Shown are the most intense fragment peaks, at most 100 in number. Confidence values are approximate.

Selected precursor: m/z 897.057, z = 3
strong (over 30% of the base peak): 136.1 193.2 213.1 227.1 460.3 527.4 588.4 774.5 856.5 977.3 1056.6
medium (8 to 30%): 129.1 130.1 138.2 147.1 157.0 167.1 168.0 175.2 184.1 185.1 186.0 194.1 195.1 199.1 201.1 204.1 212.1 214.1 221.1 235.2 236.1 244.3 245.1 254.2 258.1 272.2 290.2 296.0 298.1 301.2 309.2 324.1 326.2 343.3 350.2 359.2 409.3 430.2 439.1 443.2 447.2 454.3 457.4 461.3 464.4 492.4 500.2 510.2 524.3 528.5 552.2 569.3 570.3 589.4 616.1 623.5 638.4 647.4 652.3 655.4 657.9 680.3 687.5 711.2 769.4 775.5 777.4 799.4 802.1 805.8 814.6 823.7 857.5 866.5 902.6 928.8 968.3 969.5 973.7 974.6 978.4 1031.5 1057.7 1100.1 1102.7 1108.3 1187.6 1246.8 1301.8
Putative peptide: GYSS(ph)PEPDIQDSSGSEAQSVKPSTR
Assignment confidence: unlikely
Other candidates: GYSSPEPDIQDSS(ph)GSEAQSVKPSTR [unlikely]; GYS(ph)SPEPDIQDSSGSEAQSVKPSTR [unlikely]; GYSSPEPDIQDS(ph)SGSEAQSVKPSTR [unlikely]
Protein: Oxysterol-binding protein-related protein 8 (Osbpl8, B9EJ86); Location: 796-820; Protein's organism: Mus musculus; Measured neutral mass: 2688.149 Da
Annotation under the best match:
| m/z | ion |
|---|---|
| 460.3 | y4 |
| 193.2 | a2 |
| 588.4 | y5 |
| 1056.6 | b10-H3PO4 |
| 136.1 | immonium Y |
| 774.5 | y7 |
| 290.2 | b3-H2O |
| 221.1 | b2 |
| 461.3 | y4 iso1 |
| 175.2 | y1 |
| 902.6 | y8 |
| 973.7 | y9 |
| 775.5 | y7 iso1 |
| 443.2 | y4-NH3 |
| 1057.7 | b10-H3PO4 iso1 |
| 687.5 | y6 |
| 1246.8 | y12 |
| 589.4 | y5 iso1 |
| 447.2 | a4 |
| 1102.7 | y10 |
| 1108.3 | y21^2 |

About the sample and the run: Species: Mus musculus. These spectra were measured on Orbitrap Fusion Lumos. Expect fragment mass errors of up to 0.5 m/z.